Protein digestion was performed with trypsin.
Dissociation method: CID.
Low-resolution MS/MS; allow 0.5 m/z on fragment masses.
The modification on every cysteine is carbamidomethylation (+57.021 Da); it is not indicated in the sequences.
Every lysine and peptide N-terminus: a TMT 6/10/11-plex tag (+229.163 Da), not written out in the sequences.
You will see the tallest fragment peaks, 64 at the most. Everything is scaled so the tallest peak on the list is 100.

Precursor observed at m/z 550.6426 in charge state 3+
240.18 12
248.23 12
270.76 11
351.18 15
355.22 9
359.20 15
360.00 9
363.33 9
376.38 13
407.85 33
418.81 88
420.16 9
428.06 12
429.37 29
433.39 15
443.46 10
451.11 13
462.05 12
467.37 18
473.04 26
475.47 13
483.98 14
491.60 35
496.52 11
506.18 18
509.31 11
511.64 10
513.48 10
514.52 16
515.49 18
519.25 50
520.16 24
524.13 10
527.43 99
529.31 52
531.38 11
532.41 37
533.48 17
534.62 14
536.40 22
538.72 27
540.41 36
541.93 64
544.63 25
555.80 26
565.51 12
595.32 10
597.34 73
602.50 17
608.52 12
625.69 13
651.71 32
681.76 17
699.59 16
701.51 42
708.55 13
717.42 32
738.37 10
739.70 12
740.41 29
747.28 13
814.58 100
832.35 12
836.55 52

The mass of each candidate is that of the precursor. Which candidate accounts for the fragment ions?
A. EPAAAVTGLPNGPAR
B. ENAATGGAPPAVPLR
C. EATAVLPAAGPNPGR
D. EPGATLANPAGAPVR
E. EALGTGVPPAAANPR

Chosen: C (EATAVLPAAGPNPGR). Looking at matched b and y ions, we get 5 for A, 6 for B, 13 for C, 4 for D and 3 for E.

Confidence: confident
Annotation: y9^2 = 418.81, y4 = 443.46, y10^2 = 475.47, b9^2 = 527.43, b3 = 531.38, y5 = 540.41, y6 = 597.34, b5 = 701.51, b6 = 814.58, y9 = 836.55